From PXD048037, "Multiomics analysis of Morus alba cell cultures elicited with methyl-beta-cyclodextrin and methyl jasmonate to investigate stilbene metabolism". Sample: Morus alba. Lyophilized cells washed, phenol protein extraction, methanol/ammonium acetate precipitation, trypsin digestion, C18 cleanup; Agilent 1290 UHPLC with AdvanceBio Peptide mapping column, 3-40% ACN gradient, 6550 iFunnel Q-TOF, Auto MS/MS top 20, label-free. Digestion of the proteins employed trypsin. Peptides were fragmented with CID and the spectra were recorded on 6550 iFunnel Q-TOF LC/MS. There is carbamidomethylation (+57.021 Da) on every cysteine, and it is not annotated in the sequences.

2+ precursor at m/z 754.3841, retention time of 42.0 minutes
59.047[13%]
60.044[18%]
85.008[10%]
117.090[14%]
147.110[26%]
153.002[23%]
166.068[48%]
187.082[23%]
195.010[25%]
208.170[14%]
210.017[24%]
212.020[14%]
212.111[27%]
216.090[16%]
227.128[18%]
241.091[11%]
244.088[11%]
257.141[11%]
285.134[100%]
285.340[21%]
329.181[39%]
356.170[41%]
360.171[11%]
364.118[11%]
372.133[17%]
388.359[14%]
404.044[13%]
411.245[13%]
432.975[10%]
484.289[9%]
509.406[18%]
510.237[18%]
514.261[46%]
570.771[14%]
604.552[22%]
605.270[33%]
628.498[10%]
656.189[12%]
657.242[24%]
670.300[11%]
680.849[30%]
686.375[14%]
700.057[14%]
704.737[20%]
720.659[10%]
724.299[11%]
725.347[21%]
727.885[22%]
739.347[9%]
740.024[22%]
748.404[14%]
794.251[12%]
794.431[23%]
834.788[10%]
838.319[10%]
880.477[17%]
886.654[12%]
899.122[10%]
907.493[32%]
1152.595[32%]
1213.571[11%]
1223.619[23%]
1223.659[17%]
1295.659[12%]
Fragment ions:
* 60.04 = immonium S
* 257.14 = a2
* 285.13 = b2
* 356.17 = b3
* 680.85 = y14^2
* 907.49 = y9
* 1152.60 = y12
Candidates:
- FHAGSTILATGGYGR, 0.90
Formula: C67H102N20O20; Theoretical neutral mass: 1506.7579 Da; Error: -2.8 ppm; Bond coverage: 4 of 14